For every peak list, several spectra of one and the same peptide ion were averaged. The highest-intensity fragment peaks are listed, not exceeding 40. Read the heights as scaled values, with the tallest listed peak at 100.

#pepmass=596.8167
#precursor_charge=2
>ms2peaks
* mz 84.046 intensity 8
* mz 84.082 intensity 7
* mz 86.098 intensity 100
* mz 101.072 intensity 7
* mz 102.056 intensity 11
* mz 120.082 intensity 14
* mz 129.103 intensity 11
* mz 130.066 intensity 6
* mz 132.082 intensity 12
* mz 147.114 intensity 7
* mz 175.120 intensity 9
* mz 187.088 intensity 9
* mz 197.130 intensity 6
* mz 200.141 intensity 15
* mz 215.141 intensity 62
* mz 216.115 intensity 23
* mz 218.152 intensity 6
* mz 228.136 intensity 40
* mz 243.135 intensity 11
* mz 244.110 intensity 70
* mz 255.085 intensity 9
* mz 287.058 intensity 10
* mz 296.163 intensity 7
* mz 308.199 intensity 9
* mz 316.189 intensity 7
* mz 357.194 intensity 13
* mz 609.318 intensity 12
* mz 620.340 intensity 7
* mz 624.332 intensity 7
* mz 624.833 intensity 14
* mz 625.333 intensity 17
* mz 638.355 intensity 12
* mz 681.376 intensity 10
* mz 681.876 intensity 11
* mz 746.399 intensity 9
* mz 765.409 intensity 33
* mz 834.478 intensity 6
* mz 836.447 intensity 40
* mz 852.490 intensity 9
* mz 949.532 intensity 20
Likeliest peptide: GWLAGVTWFR (firm, 99%)
PTMs: none
Elemental formula: C59H81N15O12
Intensity explained: 53%
Cleavages seen: 5 of 9
Protein: Ferrienterobactin receptor (fepA, P05825)
Organism: Escherichia coli
Residues the ladder does not order: G1-W2, G5-V6, T7-F9
Labelled peaks: 86.098 = L/I immonium, 244.110 = b_2, 836.447 = y_7, 228.136 = AGV internal, 765.409 = y_6, 216.115 = a_2, 949.532 = y_8, 120.082 = F immonium, 357.194 = b_3, 609.318 = y_4, 175.120 = y_1

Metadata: Sample organism: Escherichia coli. The method of fragmentation was HCD.